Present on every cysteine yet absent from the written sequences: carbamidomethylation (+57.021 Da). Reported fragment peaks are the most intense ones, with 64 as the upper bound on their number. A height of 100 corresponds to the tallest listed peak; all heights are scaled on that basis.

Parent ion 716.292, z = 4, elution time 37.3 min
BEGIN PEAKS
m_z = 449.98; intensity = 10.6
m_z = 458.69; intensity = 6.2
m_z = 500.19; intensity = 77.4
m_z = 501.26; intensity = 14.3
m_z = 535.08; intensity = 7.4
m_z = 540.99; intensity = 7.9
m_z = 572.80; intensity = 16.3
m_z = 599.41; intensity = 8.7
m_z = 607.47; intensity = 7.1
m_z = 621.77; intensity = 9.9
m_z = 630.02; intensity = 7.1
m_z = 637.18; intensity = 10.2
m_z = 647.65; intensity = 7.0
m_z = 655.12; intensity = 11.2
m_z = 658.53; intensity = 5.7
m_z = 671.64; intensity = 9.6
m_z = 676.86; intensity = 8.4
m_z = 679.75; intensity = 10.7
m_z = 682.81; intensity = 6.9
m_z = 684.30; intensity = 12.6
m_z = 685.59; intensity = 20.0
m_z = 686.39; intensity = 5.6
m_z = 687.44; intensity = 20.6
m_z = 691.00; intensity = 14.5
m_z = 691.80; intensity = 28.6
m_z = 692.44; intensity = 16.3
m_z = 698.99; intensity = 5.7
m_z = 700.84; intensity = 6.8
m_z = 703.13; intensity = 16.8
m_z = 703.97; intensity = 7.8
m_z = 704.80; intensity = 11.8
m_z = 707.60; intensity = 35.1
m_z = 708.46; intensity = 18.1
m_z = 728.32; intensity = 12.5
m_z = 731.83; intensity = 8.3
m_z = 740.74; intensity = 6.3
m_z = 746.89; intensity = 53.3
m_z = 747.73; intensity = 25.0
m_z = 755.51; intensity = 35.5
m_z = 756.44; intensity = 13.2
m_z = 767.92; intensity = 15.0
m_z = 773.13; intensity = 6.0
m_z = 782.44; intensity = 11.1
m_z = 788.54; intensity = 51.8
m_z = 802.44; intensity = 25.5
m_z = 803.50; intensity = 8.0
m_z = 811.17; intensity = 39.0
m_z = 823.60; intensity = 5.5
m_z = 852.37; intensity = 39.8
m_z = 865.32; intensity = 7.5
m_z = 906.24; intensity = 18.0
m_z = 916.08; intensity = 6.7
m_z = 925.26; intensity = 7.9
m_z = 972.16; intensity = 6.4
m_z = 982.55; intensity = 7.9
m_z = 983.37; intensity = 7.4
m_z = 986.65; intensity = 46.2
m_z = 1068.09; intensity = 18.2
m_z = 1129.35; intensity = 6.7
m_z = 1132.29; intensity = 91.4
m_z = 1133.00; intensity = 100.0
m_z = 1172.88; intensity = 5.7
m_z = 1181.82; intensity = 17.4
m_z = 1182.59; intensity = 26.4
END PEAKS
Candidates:
1. SRS[Phospho]EDEDDDLQYADHDYEVPQQK | 0.55
2. S[Phospho]RSEDEDDDLQYADHDYEVPQQK | 0.45
Same sequence; the site is what is uncertain.
Source protein: Myb-related protein A (Mybl1, P51960); Position in protein: 5-27; Organism: Mus musculus
Interpreted peaks, assuming the first:
BEGIN PEAKS
m_z = 449.98; intensity = 10.6; label = none
m_z = 458.69; intensity = 6.2; label = b8-H3PO4²⁺
m_z = 500.19; intensity = 77.4; label = y4
m_z = 501.26; intensity = 14.3; label = y4+i
m_z = 535.08; intensity = 7.4; label = none
m_z = 540.99; intensity = 7.9; label = none
m_z = 572.80; intensity = 16.3; label = none
m_z = 599.41; intensity = 8.7; label = y5
m_z = 607.47; intensity = 7.1; label = none
m_z = 621.77; intensity = 9.9; label = b10²⁺
m_z = 630.02; intensity = 7.1; label = y10²⁺
m_z = 637.18; intensity = 10.2; label = b5-H2O or b11-H3PO4²⁺
m_z = 647.65; intensity = 7.0; label = none
m_z = 655.12; intensity = 11.2; label = b5
m_z = 658.53; intensity = 5.7; label = none
m_z = 671.64; intensity = 9.6; label = none
m_z = 676.86; intensity = 8.4; label = b11-H2O²⁺
m_z = 679.75; intensity = 10.7; label = none
m_z = 682.81; intensity = 6.9; label = none
m_z = 684.30; intensity = 12.6; label = none
m_z = 685.59; intensity = 20.0; label = none
m_z = 686.39; intensity = 5.6; label = none
m_z = 687.44; intensity = 20.6; label = none
m_z = 691.00; intensity = 14.5; label = none
m_z = 691.80; intensity = 28.6; label = p-H3PO4⁴⁺
m_z = 692.44; intensity = 16.3; label = none
m_z = 698.99; intensity = 5.7; label = none
m_z = 700.84; intensity = 6.8; label = none
m_z = 703.13; intensity = 16.8; label = none
m_z = 703.97; intensity = 7.8; label = none
m_z = 704.80; intensity = 11.8; label = none
m_z = 707.60; intensity = 35.1; label = none
m_z = 708.46; intensity = 18.1; label = none
m_z = 728.32; intensity = 12.5; label = y6
m_z = 731.83; intensity = 8.3; label = none
m_z = 740.74; intensity = 6.3; label = none
m_z = 746.89; intensity = 53.3; label = y12²⁺
m_z = 747.73; intensity = 25.0; label = none
m_z = 755.51; intensity = 35.5; label = b18³⁺
m_z = 756.44; intensity = 13.2; label = none
m_z = 767.92; intensity = 15.0; label = none
m_z = 773.13; intensity = 6.0; label = none
m_z = 782.44; intensity = 11.1; label = none
m_z = 788.54; intensity = 51.8; label = b19³⁺
m_z = 802.44; intensity = 25.5; label = none
m_z = 803.50; intensity = 8.0; label = none
m_z = 811.17; intensity = 39.0; label = y13²⁺
m_z = 823.60; intensity = 5.5; label = none
m_z = 852.37; intensity = 39.8; label = none
m_z = 865.32; intensity = 7.5; label = none
m_z = 906.24; intensity = 18.0; label = b22³⁺
m_z = 916.08; intensity = 6.7; label = none
m_z = 925.26; intensity = 7.9; label = y15²⁺
m_z = 972.16; intensity = 6.4; label = none
m_z = 982.55; intensity = 7.9; label = y16²⁺
m_z = 983.37; intensity = 7.4; label = none
m_z = 986.65; intensity = 46.2; label = b16²⁺
m_z = 1068.09; intensity = 18.2; label = b17²⁺
m_z = 1129.35; intensity = 6.7; label = b9
m_z = 1132.29; intensity = 91.4; label = b18²⁺
m_z = 1133.00; intensity = 100.0; label = none
m_z = 1172.88; intensity = 5.7; label = none
m_z = 1181.82; intensity = 17.4; label = b20-H3PO4²⁺ or b19²⁺
m_z = 1182.59; intensity = 26.4; label = none
END PEAKS

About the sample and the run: Sample from Mus musculus. Sample details: run type: fraction series; material: testis; extract: phosphopeptides, SCX-IMAC enrichment; fraction: 11. Cleavage enzyme: trypsin. Instrument used: LTQ Orbitrap. Fragmentation used: CID. Fragment tolerance: 0.5 m/z.